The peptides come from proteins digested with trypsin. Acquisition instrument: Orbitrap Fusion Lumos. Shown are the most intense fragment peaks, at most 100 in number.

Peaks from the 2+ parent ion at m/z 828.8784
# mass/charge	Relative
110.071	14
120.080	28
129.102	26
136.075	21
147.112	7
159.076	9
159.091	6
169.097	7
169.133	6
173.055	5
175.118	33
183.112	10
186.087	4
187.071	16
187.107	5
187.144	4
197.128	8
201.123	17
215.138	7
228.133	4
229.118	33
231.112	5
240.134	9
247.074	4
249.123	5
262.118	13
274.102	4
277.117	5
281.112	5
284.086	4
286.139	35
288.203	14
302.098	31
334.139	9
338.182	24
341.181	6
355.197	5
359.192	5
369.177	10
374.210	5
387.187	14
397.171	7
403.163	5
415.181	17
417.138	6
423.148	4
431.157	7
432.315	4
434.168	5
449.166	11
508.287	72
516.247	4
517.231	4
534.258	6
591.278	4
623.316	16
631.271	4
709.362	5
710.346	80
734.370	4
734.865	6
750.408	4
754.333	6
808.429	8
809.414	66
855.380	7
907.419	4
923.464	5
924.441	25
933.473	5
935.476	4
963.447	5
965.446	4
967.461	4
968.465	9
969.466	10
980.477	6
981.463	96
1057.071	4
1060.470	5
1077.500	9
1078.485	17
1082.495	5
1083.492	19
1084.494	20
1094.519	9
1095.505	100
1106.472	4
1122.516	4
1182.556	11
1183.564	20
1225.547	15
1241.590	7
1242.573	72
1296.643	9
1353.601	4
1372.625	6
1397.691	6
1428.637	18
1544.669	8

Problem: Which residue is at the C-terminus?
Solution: Arginine, R.

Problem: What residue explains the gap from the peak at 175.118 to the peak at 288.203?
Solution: Delta = 113.085; match: leucine or isoleucine (L/I) (residue mass 113.084).

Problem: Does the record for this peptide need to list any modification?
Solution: Yes, it carries deamidation on N11.

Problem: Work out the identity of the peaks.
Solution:
- y10, 1095.505
- y9, 981.463
- y6, 710.346
- y4, 508.287
- y11, 1242.573
- y7, 809.414
- b3, 286.139
- b2, 229.118
- y1, 175.118
- int. DGE, 302.098
- imm F, 120.080
- y8, 924.441
- imm Y, 136.075
- y13, 1428.637
- a2, 201.123
- y10-NH3, 1078.485
- b4, 415.181
- int. GE, 187.071
- y5, 623.316
- y11-NH3, 1225.547
- y2, 288.203
- a4, 387.187
- int. FN, 262.118
- int. DGEF, 449.166
- int. GE-CO, 159.076
- y10-H2O, 1077.500
- int. GEF, 334.139
- int. VS-H2O, 169.097
- b4-H2O, 397.171
- int. FNGD, 434.168
- int. EF, 277.117
- int. VS, 187.107
- int. DG, 173.055
- y9-H2O, 963.447
- int. EF-CO, 249.123
- y8-NH3, 907.419
- int. DGE-H2O, 284.086
- int. SN[Deamidated]GY, 423.148
- y12-H2O, 1353.601

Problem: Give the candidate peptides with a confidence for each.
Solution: LDGEFNGDVSN[Deamidated]GYLR
Assignment confidence: very strong, 99%

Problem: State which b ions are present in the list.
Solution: b2, b3 and b4.

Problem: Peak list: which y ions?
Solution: y1, y2, y4, y5, y6, y7, y8, y9, y10, y11 and y13.

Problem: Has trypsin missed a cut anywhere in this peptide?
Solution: Missed cleavages: none.

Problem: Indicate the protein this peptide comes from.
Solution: PorT family protein (CTM53_10575, A0A2M8M469), residues 166 to 180; number of other genes with the same peptide: 12.